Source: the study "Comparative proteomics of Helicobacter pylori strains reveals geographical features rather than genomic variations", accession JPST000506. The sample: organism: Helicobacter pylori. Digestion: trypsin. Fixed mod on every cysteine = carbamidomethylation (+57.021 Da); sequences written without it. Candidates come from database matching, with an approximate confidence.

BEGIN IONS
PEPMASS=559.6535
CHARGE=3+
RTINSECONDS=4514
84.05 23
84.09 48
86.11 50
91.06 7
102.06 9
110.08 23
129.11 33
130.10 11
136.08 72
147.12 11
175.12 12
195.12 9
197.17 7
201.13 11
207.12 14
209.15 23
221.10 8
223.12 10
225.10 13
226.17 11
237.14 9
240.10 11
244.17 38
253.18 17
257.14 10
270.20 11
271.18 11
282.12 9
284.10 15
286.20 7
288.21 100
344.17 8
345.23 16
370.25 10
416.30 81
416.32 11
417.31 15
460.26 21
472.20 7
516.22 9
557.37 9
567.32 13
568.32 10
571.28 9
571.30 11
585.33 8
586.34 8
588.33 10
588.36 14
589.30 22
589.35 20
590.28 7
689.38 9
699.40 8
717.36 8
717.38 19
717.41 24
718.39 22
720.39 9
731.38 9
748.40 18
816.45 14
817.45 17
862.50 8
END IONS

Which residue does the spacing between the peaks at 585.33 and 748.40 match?
That is a gap of 163.07, so it matches tyrosine (Y) (residue mass 163.06).

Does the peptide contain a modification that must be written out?
No, there is none to report.

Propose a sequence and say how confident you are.
KIQQSYLVEGDLRK [almost certain]

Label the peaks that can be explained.
y3 (416.30); y6 (717.38); y7 (816.45); y12 2+ (718.39); b3 (370.25); b5 (585.33); b6 (748.40); b5-H2O (567.32); b5-NH3 (568.32); b6-NH3 (731.38)

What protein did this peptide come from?
Small ribosomal subunit protein uS13 (rpsM, P56020, Helicobacter pylori), residues 59 to 72.

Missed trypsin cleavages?
Missed cleavages: 2; C-terminal to K1 and R13.

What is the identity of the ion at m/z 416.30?
Ion: y3. m/z: 416.30. Corresponds to the last 3 residues (LRK), charge 1+.

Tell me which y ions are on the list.
y3, y6, y7 and y12.